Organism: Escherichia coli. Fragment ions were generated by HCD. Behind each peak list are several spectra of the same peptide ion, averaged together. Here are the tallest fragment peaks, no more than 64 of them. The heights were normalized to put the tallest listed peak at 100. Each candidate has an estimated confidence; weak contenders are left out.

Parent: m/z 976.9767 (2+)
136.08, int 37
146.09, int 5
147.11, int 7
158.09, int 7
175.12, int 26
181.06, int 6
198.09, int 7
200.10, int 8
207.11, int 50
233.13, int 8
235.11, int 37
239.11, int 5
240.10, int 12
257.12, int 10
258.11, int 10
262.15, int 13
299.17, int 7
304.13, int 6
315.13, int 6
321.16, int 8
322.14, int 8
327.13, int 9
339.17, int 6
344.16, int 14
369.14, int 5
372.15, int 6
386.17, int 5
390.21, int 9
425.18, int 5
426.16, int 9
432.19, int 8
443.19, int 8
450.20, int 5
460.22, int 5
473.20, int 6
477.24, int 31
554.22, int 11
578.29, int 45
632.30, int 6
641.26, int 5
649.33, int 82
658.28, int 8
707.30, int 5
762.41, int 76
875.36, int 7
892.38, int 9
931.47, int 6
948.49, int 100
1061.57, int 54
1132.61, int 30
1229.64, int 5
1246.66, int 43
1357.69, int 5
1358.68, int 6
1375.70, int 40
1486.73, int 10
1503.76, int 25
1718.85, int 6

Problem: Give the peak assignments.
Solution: 175.12 (y1), 262.15 (y2), 390.21 (y3), 477.24 (y4), 578.29 (y5), 649.33 (y6), 762.41 (y7), 948.49 (y8), 1061.57 (y9), 1132.61 (y10), 1246.66 (y11), 1503.76 (y13), 1718.85 (y15), 235.11 (b2), 322.14 (b3), 450.20 (b4), 707.30 (b6), 892.38 (b8), 158.09 (y1-NH3), 460.22 (y4-NH3), 632.30 (y6-NH3), 931.47 (y8-NH3), 1229.64 (y11-NH3), 1486.73 (y13-NH3), 304.13 (b3-H2O), 432.19 (b4-H2O), 875.36 (b8-NH3), 207.11 (a2), 240.10 (int(QE-H2O)), 257.12 (int(QQ)), 258.11 (int(QE)), 299.17 (int(NAL)), 315.13 (int(ENA)), 344.16 (int(SQQ)), 372.15 (int(QEN)), 386.17 (int(QQE)), 443.19 (int(QENA)), 473.20 (int(SQQE)), 136.08 (imm(Y))

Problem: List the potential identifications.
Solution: AYSQQENALWLATSQSR
Estimated confidence: almost certain
Close rivals: nothing close

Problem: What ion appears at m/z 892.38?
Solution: mz=892.38; ion=b8; description=the first 8 residues (AYSQQENA), charge 1+

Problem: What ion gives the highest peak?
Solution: m/z 948.49 is assigned as y8, that is, the last 8 residues (WLATSQSR), charge 1+.

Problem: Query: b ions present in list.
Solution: b2, b3, b4, b6 and b8.

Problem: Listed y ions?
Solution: y1, y2, y3, y4, y5, y6, y7, y8, y9, y10, y11, y13 and y15.